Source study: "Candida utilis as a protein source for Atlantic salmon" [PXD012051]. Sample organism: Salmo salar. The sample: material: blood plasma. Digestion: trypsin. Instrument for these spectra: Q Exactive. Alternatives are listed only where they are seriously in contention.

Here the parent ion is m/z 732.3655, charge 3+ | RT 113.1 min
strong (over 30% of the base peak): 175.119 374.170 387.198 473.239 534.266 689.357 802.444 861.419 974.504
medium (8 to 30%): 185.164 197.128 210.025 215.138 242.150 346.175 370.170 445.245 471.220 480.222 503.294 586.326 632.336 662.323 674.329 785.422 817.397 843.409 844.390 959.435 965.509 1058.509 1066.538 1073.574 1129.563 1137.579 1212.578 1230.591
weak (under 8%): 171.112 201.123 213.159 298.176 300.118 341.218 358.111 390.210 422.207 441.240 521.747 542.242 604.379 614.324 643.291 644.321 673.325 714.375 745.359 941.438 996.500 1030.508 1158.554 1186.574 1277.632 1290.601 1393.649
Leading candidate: DTEEIRNTVATYLGEIQSR (confidence 0.90)
Modified residues: none; Formula: C92H151N27O35; Theoretical neutral mass: 2194.0866 Da; Mass error: -5.4 ppm; Matched intensity: 33%; Protein match: Apolipoprotein Eb (apoeb, A0A1S3N6Y0); Location: 156-174; Taxon: Salmo salar; Order not shown by the fragments: D1-T8, Q17-S18
Ions assigned: 175.12 (y(1)); 390.21 (y(3)); 471.22 (b(8)-H2O 2+); 480.22 (b(8) 2+); 503.29 (y(4)); 614.32 (y(5)-H2O); 632.34 (y(5)); 689.36 (y(6)); 745.36 (b(13)-NH3 2+); 785.42 (y(7)-NH3); 802.44 (y(7)); 941.44 (b(8)-H2O); 959.44 (b(8)); 965.51 (y(8)); 1030.51 (a(9)); 1058.51 (b(9)); 1066.54 (y(9)); 1129.56 (b(10)); 1137.58 (y(10)); 1212.58 (b(11)-H2O); 1230.59 (b(11)); 1393.65 (b(12))